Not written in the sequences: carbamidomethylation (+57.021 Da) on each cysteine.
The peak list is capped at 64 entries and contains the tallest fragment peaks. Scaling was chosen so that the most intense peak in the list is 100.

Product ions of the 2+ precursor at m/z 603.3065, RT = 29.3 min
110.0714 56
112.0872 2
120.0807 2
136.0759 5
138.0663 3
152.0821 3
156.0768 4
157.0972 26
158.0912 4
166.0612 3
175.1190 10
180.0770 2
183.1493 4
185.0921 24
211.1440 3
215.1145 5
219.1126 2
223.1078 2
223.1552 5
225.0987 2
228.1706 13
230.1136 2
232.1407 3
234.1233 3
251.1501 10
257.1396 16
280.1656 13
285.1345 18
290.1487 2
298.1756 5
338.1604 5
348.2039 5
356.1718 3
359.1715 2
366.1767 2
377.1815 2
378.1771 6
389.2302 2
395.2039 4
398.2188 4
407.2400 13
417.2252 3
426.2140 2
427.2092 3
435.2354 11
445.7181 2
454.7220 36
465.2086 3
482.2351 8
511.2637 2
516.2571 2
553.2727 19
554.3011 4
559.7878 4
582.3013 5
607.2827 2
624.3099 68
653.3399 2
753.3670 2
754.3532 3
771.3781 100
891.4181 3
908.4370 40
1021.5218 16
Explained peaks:
mz,ion
175.1190,y1 +R
232.1407,y2 +G
395.2039,y3 +Y
482.2351,y4 +S
553.2727,y5 +A
624.3099,y6 +A
771.3781,y7 +F
908.4370,y8 +H
454.7220,y8^2
1021.5218,y9 +L
511.2637,y9^2
559.7878,y10^2 +P
185.0921,b2 +SP
298.1756,b3 +L
435.2354,b4 +H
582.3013,b5 +F
653.3399,b6 +A
158.0912,y1-NH3
215.1145,y2-NH3
378.1771,y3-NH3
465.2086,y4-NH3
607.2827,y6-NH3
753.3670,y7-H2O
754.3532,y7-NH3
891.4181,y8-NH3
445.7181,y8-H2O^2
280.1656,b3-H2O
417.2252,b4-H2O
157.0972,a2
407.2400,a4
183.1493,int. PL-CO
211.1440,int. PL
219.1126,int. FA
223.1552,int. LH-CO
230.1136,int. AAS
251.1501,int. LH
257.1396,int. HF-CO
285.1345,int. HF
290.1487,int. FAA
348.2039,int. PLH
356.1718,int. HFA
377.1815,int. FAAS
398.2188,int. LHF
427.2092,int. HFAA
110.0714,imm(H)
112.0872,imm(R-NH3)
120.0807,imm(F)
136.0759,imm(Y)
Top candidate: SPLHFAASYGR (prob. 0.99)
Elemental formula: C55H80N16O15; Mass error: -0.4 ppm; Explained intensity: 92%; Bond coverage: 10 of 10; Observed mass: 1204.598 Da; Residues the ladder does not order: none

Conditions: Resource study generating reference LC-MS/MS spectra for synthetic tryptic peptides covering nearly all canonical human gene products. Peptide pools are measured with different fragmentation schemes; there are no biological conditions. Sample details: run type: standard. Method used for fragmentation: HCD. Origin: chemical peptide synthesis.